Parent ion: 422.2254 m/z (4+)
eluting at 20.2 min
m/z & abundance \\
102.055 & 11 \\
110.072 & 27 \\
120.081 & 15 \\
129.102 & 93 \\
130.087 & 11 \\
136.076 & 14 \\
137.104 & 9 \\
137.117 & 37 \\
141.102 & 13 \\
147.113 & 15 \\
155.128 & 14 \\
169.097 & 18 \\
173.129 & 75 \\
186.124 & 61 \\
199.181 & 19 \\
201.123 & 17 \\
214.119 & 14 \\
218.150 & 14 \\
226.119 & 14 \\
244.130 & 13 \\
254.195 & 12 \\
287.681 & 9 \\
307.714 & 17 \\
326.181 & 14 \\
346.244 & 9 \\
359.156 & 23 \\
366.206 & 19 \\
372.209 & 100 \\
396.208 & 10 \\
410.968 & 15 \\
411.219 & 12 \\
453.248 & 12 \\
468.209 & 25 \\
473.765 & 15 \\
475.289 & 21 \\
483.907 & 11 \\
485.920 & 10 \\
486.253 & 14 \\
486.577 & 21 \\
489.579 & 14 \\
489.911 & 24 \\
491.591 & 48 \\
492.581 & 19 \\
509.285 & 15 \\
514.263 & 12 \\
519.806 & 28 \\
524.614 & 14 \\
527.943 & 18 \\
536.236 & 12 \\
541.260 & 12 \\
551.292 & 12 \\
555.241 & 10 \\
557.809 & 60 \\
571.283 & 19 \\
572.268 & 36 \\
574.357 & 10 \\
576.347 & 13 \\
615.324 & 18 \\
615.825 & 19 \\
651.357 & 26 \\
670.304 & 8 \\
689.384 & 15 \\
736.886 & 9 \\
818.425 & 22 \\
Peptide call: NVDKDPAKEDVEKAK (confidence 99%)
PTMs: none
Mass error: +5.5 ppm
Cleavages seen: 14 of 14
Organism: Homo sapiens
Labelled peaks:
372.209  y10+++
129.102  y1-H2O+
186.124  a2+
557.809  y10++
491.591  y13+++
572.268  b5+
359.156  int. DKD
818.425  y7+
475.289  y4+
615.825  y11++ isotope
615.324  y11++
169.097  int. PA
201.123  y2-NH3+
147.113  y1+
509.285  y9++
689.384  y6+
473.765  y8++
524.614  y14+++
218.150  y2+
214.119  b2+
141.102  int. PA-CO
244.130  int. DK
541.260  int. PAKED
453.248  y12+++
130.087  y1-NH3+
102.055  Imm-E
555.241  b5-NH3+
574.357  y5+
736.886  y13++
346.244  y3+
287.681  y5++

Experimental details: The sample comes from Homo sapiens. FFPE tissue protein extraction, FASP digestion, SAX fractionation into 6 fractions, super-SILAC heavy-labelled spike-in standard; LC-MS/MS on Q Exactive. Enzyme used for proteolysis: trypsin. Peptides were fragmented with HCD.